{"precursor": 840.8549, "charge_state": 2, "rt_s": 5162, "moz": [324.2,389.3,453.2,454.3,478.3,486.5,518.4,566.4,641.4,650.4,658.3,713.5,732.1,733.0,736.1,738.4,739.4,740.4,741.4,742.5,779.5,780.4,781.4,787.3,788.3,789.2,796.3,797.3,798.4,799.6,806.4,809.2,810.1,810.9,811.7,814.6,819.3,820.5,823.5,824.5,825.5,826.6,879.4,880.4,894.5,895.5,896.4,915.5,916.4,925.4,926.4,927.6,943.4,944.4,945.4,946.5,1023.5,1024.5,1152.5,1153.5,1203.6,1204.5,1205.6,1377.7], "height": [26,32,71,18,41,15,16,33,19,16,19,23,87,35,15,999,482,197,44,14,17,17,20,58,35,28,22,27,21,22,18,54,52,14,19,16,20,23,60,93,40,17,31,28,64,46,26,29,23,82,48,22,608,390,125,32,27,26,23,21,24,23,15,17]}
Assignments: 478.3 y3, 738.4 y5, 894.5 y7, 1023.5 y8, 1152.5 y9, 732.1 y11^2, 787.3 b6, 943.4 b8, 1203.6 b10, 925.4 b8-18, 915.5 a8, 739.4 y5 13C, 788.3 b6 13C, 895.5 y7 13C, 926.4 b8-18 13C, 944.4 b8 13C, 1153.5 y9 13C
Rank 1: AFYM[Oxidation]EEGVPYC[Propionamide]ER, very likely, 90%
Modified residues: oxidation on M4 and propionamide on C11
Intensity explained: 66%
Cleavages seen: 6 of 12
Taxon: Homo sapiens

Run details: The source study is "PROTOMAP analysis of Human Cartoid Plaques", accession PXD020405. The origin of the sample is Homo sapiens. Sample details: material: carotid atherosclerotic plaque tissue; clinical group: carotid atherosclerosis; method: SDS-PAGE in-gel tryptic digest, label-free LC-MS/MS; fraction: gel band 11. Digestion enzyme: trypsin. Fragmentation | CID. Fragment tolerance: 0.5 m/z.